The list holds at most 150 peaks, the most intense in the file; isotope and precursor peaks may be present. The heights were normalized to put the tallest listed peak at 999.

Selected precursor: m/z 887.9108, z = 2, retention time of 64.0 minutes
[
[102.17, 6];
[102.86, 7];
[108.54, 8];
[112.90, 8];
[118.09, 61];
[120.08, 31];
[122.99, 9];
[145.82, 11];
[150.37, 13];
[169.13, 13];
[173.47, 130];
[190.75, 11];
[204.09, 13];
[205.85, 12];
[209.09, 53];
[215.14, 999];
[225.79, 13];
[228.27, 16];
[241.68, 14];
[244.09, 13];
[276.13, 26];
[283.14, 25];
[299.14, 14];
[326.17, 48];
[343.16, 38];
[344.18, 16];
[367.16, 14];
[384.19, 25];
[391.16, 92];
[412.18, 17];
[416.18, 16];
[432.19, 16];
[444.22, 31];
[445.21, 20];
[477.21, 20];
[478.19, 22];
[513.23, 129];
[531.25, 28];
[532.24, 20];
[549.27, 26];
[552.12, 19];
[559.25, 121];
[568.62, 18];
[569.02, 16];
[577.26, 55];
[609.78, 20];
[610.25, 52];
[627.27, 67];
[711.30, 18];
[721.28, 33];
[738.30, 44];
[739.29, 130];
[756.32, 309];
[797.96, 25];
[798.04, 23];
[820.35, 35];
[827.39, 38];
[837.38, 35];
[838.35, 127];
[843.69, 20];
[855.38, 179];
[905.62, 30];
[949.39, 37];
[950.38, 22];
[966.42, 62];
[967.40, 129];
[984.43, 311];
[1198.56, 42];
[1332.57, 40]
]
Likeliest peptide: FGADSVPANTENEVEPV, 0.99
Modified residues: none
Molecular formula: C76H115N19O30
Calculated mass: 1773.8057 Da
Mass error: +0.7 ppm
Bond coverage: 8 of 16
Protein's organism: Homo sapiens
Peaks accounted for: y2 215.14, internal PANTE 513.23, b6-H2O 559.25, b4 391.16, internal PANTEN 627.27, y1 118.09, b6 577.26, y3-H2O 326.17, y11 1198.56, b13 1332.57, internal NEV 343.16, immonium F 120.08, b3 276.13, a6 549.27, internal PAN 283.14, internal PANT 384.19, b5 478.19, internal ANTE 416.18, y3 344.18, internal GAD 244.09

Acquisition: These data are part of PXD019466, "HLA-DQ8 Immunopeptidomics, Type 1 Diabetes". organism=Homo sapiens. Sample conditions: material: B lymphoblastoid cells (EBV-transformed), HLA-DQ8 immunopurified peptides; extract: anti-HLA-DQ immunoaffinity, acid elution. There was no protease digestion in this experiment. The instrument used was Orbitrap Fusion.